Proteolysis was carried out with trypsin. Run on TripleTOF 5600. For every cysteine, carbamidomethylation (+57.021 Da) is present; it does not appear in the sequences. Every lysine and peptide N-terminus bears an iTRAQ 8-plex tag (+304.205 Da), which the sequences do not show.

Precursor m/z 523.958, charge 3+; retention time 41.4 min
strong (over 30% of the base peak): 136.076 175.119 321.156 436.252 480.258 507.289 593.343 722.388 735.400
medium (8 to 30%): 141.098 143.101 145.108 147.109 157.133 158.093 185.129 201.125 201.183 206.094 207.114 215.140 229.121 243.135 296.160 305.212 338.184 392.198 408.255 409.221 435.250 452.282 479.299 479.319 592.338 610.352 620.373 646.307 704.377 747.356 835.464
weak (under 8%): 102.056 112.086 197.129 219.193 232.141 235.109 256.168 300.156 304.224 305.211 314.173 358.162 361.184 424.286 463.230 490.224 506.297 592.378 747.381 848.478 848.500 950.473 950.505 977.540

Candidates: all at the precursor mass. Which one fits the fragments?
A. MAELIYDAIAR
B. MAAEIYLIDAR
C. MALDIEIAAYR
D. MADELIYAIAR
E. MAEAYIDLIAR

Best fit: C
Matching the b and y ions to the spectrum gives 3 for A, 4 for B, 14 for C, 5 for D and 3 for E.

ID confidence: high
Matched peaks:
102.056 → imm E
112.086 → imm R-NH3
136.076 → imm Y
157.133 → internal AL-CO
158.093 → y1-NH3
175.119 → y1
185.129 → internal AL
207.114 → internal AY-CO
215.140 → internal IE-CO
235.109 → internal AY
243.135 → internal IE
256.168 → internal IAA
296.160 → internal EIA-H2O
300.156 → internal ALD
305.212 → whole tag
314.173 → internal EIA
321.156 → y2-NH3
338.184 → y2
358.162 → internal DIE
392.198 → y3-NH3
408.255 → a1
409.221 → y3
436.252 → b1
463.230 → y4-NH3
479.299 → a2
480.258 → y4
507.289 → b2
592.378 → a3
593.343 → y5
620.373 → b3
704.377 → y6-H2O
722.388 → y6
735.400 → b4
835.464 → y7
848.478 → b5
950.505 → y8
977.540 → b6